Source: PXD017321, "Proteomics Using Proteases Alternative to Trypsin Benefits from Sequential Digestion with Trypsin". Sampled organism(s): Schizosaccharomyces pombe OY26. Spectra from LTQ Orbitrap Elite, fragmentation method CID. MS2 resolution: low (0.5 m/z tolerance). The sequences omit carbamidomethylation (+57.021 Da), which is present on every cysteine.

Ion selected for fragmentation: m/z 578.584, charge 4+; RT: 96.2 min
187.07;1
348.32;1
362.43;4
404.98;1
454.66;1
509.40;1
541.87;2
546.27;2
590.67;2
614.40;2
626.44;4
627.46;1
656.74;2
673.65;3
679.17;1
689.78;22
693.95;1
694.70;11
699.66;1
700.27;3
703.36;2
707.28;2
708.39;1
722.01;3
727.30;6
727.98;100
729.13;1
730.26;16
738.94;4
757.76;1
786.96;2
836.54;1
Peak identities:
703.36: y13²⁺
626.44: b6
362.43: b7²⁺
689.78: b20³⁺
694.70: y13-NH3²⁺
730.26: y14-NH3²⁺
627.46: b6+i
Top candidate: DVLKGLPIAGVHVDVVRAPENL (very strong)
PTMs: none
Calculated mass: 2310.3060 Da
Intensity explained: 29%
Bond coverage: 4 of 21
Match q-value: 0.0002
Organism: Schizosaccharomyces pombe
Neutral mass: 2310.307 Da